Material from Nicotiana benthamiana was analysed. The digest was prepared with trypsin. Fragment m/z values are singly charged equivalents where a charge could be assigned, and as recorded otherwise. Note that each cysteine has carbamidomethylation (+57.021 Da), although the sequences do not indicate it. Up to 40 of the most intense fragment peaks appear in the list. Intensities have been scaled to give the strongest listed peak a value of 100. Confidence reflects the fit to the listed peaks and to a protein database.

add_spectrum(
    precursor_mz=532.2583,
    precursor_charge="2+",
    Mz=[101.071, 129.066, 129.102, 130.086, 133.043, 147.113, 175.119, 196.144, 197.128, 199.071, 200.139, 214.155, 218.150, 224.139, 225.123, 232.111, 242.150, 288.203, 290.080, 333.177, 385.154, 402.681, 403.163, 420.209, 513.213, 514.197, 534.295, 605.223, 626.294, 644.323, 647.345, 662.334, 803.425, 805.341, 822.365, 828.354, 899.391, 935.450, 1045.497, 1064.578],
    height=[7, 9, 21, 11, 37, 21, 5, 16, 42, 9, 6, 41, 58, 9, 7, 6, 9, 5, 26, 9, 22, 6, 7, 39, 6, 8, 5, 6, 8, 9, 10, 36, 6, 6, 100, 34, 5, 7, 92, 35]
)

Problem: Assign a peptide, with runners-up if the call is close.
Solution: QICEISDAK
Match confidence: 0.99

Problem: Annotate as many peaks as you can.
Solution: 101.071: a1; 129.102: y1-H2O; 130.086: y1-NH3; 133.043: immonium C(cam); 147.113: y1; 200.139: y2-H2O; 214.155: a2; 218.150: y2; 224.139: b2-H2O; 225.123: b2-NH3; 242.150: b2; 290.080: CE internal; 333.177: y3; 385.154: b3-NH3; 402.681: y7-H2O++; 403.163: ICE internal; 420.209: y4; 513.213: b4-H2O; 514.197: b4-NH3; 626.294: b5-H2O; 644.323: y6-H2O; 662.334: y6; 805.341: y7-NH3; 822.365: y7; 828.354: b7-H2O; 899.391: b8-H2O; 935.450: y8

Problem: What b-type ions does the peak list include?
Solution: b2.

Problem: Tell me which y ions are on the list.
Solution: y1, y2, y3, y4, y6, y7 and y8.